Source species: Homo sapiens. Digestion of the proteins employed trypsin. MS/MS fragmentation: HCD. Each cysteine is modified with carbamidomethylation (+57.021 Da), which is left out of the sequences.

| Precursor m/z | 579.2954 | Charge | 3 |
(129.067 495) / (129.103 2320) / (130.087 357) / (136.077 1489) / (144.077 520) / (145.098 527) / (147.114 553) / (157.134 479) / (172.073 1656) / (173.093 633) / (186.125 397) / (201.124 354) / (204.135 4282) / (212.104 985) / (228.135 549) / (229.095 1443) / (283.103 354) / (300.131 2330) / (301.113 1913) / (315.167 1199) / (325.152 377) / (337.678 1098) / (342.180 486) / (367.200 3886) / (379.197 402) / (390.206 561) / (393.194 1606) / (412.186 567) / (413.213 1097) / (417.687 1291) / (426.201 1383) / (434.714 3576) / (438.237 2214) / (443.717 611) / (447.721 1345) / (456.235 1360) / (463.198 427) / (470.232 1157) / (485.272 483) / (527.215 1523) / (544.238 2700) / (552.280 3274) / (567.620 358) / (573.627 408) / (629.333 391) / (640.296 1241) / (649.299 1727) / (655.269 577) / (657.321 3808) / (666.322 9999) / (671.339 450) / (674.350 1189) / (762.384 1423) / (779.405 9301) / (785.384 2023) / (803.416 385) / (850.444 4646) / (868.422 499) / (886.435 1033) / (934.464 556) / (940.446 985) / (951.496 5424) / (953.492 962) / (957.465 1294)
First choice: NGEKDIQTALNNAYGK, very strong
Mods: none
Chemical formula: C73H118N22O27
Bond coverage: 13 of 15
Stretches of unproven order: N1-G2, K4-D5
Fragment matches:
(129.067 495) "?" / (129.103 2320) "y1-H2O" / (130.087 357) "y1-NH3" / (136.077 1489) "imm Y" / (144.077 520) "a2" / (145.098 527) "TA-CO internal" / (147.114 553) "y1" / (157.134 479) "?" / (172.073 1656) "b2" / (173.093 633) "TA internal" / (186.125 397) "y2-H2O" / (201.124 354) "?" / (204.135 4282) "y2" / (212.104 985) "?" / (228.135 549) "LN internal" / (229.095 1443) "NN internal" / (283.103 354) "b3-H2O" / (300.131 2330) "NNA internal" / (301.113 1913) "b3" / (315.167 1199) "GEK internal" / (325.152 377) "y6-NH3(2+)" / (337.678 1098) "?" / (342.180 486) "LNN internal" / (367.200 3886) "y3" / (379.197 402) "?" / (390.206 561) "y7(2+)" / (393.194 1606) "b7(2+)" / (412.186 567) "b4-NH3" / (413.213 1097) "ALNN internal" / (417.687 1291) "?" / (426.201 1383) "?" / (434.714 3576) "b8-H2O(2+)" / (438.237 2214) "y4" / (443.717 611) "b8(2+)" / (447.721 1345) "?" / (456.235 1360) "?" / (463.198 427) "NNAY internal" / (470.232 1157) "b9-H2O(2+)" / (485.272 483) "KDIQ internal" / (527.215 1523) "b5-NH3" / (544.238 2700) "b5" / (552.280 3274) "y5" / (567.620 358) "?" / (573.627 408) "parent-NH3(3+)" / (629.333 391) "?" / (640.296 1241) "b6-NH3" / (649.299 1727) "y6-NH3" / (655.269 577) "?" / (657.321 3808) "b6" / (666.322 9999) "y6" / (671.339 450) "?" / (674.350 1189) "?" / (762.384 1423) "y7-NH3" / (779.405 9301) "y7" / (785.384 2023) "b7" / (803.416 385) "?" / (850.444 4646) "y8" / (868.422 499) "b8-H2O" / (886.435 1033) "b8" / (934.464 556) "y9-NH3" / (940.446 985) "b9-NH3" / (951.496 5424) "y9" / (953.492 962) "?" / (957.465 1294) "b9"